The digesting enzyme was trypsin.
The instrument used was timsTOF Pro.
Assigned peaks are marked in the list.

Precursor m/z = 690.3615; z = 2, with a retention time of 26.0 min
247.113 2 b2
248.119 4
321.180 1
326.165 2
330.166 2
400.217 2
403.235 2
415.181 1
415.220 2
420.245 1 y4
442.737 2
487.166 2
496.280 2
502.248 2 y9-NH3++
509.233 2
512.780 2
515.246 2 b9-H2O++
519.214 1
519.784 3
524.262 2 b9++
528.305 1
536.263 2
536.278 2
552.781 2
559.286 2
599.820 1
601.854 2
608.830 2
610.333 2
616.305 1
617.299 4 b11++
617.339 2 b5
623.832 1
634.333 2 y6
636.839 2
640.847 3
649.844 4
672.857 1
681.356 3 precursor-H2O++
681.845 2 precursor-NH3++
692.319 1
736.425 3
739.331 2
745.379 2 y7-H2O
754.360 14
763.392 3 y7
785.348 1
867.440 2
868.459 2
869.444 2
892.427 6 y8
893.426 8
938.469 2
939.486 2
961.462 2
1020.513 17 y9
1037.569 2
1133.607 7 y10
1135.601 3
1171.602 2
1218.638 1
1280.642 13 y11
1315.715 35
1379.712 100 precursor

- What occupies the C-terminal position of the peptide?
  That is lysine (K).

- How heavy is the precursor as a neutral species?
  Mass (neutral) 1378.708 Da, computed as (m/z − 1.00728) × 2.

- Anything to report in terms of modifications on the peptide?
  Yes. Modification(s): oxidation on M2.

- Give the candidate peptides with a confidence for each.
    VM[+15.9949]IKEEVDSSVK - 0.99

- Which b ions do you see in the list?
  b2, b5, b9 and b11.

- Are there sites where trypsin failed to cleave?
  1, namely after K4.

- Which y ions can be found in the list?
  y4, y6, y7, y8, y9, y10 and y11.

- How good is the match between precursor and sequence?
  The calculated value is m/z 690.3580, and the resulting error is +5.1 ppm.